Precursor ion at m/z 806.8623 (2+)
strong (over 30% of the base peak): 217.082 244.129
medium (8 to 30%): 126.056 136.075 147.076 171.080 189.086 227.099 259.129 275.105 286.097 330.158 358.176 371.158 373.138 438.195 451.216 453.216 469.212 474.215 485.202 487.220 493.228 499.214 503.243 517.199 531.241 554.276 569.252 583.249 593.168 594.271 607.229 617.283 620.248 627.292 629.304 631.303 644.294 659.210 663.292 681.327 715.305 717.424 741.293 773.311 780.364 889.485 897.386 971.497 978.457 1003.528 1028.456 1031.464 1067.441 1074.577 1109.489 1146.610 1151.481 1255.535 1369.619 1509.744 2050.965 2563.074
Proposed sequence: SELYTSDTVMQNPQ [almost certain]
Molecular formula: C67H105N17O27S
Theoretical neutral mass: 1611.7087 Da
Precursor mass error: +0.9 ppm
Source protein: Semaphorin-7A (SEMA7A, O75326)
Location: 210-223
Organism: Homo sapiens
Order not fixed by the main ion series: S1-E2, L3-Y4, S6-T8, M10-Q11
Interpreted peaks: 136.075 [Y immonium], 147.076 [y1], 189.086 [a2], 217.082 [b2], 227.099 [y2-NH3], 244.129 [y2], 358.176 [y3], 469.212 [y4-NH3], 493.228 [b4], 594.271 [b5], 617.283 [y5], 663.292 [b6-H2O], 897.386 [b8], 978.457 [b9-H2O], 1109.489 [b10-H2O], 1255.535 [b11], 1369.619 [b12]

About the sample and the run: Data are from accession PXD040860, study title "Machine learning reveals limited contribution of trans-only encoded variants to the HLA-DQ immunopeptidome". Species: Homo sapiens. HLA-DQ affinity purification with SPVL3 antibody from cell pellets, acid elution, offline C18 RP-HPLC fractionation at pH 2 (2-min fractions), with iRT peptides added; nanoLC C18 gradient, TripleTOF 5600, positive mode IDA with CID. Conditions of this sample: run type: fraction series; strain: IHW09052; material: HLA-homozygous B lymphoblastoid cells; medium: RPMI with 15% fetal bovine serum and sodium pyruvate; extract: HLA-DQ-bound peptides (SPVL3 antibody affinity eluate); fraction: RP-HPLC fraction 19. Keep in mind that nobody digested this sample with a protease before measuring it. For these measurements the instrument was TripleTOF 5600.